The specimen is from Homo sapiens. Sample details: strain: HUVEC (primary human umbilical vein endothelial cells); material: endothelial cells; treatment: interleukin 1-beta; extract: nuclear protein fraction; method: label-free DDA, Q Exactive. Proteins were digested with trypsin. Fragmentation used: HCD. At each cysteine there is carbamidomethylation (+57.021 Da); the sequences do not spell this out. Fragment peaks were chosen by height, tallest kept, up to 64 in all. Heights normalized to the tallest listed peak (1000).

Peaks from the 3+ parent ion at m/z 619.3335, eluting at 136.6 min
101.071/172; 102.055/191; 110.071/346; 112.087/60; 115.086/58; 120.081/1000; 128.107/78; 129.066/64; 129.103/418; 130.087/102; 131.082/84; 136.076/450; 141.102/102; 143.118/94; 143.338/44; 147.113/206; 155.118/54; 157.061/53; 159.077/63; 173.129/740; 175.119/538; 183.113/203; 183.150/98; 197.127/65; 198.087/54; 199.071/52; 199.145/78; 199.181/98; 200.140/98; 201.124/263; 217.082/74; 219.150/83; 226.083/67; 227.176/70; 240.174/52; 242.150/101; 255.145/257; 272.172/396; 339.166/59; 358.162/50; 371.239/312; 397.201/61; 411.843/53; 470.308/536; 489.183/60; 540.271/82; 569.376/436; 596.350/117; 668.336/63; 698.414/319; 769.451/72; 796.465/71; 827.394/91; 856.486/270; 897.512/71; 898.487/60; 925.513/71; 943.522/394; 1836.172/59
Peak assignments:
175.119,y1 +R
272.172,y2 +P
371.239,y3 +V
470.308,y4 +V
569.376,y5 +V
698.414,y6 +E
769.451,y7 +A
856.486,y8 +S
943.522,y9 +S
201.124,b2 +TV
255.145,y2-NH3
925.513,y9-H2O
183.113,b2-H2O
540.271,b5-NH3
173.129,a2
131.082,int(SA-CO)
159.077,int(SA)
197.127,int(VP)
199.145,int(VV)
242.150,int(LQ)
101.071,Imm-Q
102.055,Imm-E
112.087,Imm-R-NH3
Top candidate: TVNELQNLSSAEVVVPR picked at isotope +1
Assignment confidence: 35%
Not ruled out: TVN(+0.98)ELQNLSSAEVVVPR (confidence 30%); TVNELQ(+0.98)NLSSAEVVVPR (confidence 15%); TVNELQN(+0.98)LSSAEVVVPR (confidence 10%)
Protein: Insulin-like growth factor 2 mRNA-binding protein 3 (IGF2BP3, O00425)